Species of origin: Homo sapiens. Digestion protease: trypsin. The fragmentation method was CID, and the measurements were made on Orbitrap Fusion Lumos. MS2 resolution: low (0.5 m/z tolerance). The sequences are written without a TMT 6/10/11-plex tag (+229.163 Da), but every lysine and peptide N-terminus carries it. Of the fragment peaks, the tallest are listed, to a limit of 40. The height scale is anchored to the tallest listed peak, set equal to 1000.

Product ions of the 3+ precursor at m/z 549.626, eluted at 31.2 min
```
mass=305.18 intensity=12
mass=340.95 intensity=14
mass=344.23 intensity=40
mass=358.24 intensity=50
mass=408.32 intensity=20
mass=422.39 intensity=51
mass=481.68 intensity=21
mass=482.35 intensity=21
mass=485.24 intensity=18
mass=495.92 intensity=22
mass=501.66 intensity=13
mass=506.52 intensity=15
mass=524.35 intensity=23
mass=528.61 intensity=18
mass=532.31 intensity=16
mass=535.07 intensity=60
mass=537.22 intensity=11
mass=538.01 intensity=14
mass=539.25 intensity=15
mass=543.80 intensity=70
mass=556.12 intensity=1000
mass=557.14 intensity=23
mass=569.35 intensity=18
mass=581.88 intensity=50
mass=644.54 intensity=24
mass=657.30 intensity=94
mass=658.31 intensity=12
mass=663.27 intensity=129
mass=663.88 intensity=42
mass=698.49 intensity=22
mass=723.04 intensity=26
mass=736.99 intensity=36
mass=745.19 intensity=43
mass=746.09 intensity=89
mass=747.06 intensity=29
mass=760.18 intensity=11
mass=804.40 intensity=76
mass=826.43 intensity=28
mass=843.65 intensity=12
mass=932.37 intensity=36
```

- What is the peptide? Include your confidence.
  RISEQFTAM(diox)FR - 90%

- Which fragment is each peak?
  b(5)++ 422.39; b(2)-NH3 482.35; b(6)++ 495.92; precursor-H2O+++ 543.80; y(4) 556.12; y(4) iso1 557.14; b(8)++ 581.88; y(5) 657.30; y(5) iso1 658.31; b(9)++ 663.27; b(10)++ 736.99; y(6) 804.40; b(5)-NH3 826.43; y(7) 932.37

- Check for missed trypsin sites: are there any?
  Yes: after R1 (1 in all).